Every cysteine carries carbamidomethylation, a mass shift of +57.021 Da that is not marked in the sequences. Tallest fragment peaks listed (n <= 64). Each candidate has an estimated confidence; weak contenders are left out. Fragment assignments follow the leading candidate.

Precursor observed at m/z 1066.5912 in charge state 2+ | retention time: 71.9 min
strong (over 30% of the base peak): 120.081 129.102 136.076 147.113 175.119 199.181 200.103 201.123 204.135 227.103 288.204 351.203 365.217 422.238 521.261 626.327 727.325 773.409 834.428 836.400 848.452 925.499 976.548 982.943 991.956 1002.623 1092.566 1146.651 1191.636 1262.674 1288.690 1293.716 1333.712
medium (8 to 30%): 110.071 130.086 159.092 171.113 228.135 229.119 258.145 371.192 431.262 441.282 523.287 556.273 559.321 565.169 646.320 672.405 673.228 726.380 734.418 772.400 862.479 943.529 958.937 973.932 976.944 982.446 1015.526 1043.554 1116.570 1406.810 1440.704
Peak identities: {"y1": 147.113, "y2": 204.135, "y3": 351.203, "y4": 422.238, "y5": 523.287, "y8": 848.452, "y9": 976.548, "y11": 1146.651, "y12": 1293.716, "y13": 1406.810, "b2": 171.113, "b8": 726.380, "b11": 1043.554, "y1-H2O": 129.102, "y1-NH3": 130.086, "internal-GLG": 228.135, "internal-QEL": 371.192, "imm F": 120.081}
Hits:
  LGLGGAQELFGIKPDLTAFGK | 99%
Formula: C99H158N24O28
Error: +0.0 ppm
Share of listed intensity explained: 33%
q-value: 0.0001
Observed mass: 2131.168 Da

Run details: Organism: Dehalobacter restrictus. The digesting enzyme was trypsin. Acquisition details: instrument Orbitrap Exploris 480, fragmentation HCD.